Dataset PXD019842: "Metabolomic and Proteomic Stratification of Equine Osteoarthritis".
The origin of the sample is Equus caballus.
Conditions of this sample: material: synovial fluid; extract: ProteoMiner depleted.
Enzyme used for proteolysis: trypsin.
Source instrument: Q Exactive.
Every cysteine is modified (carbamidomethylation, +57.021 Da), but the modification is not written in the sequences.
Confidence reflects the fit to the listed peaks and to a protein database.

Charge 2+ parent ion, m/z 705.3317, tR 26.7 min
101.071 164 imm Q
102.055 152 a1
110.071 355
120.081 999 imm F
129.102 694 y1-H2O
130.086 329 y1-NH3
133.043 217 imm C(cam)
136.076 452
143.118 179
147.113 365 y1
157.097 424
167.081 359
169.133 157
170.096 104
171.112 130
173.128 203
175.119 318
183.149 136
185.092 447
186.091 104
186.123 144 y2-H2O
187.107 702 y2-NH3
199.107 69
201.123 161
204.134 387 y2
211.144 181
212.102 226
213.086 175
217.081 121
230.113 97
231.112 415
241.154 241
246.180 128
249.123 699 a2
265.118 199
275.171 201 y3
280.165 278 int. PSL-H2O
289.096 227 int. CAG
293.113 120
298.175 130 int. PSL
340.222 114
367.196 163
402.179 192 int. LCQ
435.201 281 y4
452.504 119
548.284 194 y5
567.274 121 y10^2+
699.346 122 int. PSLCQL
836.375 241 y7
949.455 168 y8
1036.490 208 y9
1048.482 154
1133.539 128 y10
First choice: EFPSLCQLCAGK
Estimated confidence: 99%
PTMs: only the fixed ones; Explained intensity: 55%; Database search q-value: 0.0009; From protein: Transferrin (TF, F6PKE1); Location: 136-147; Species: Equus caballus; Neutral mass: 1408.649 Da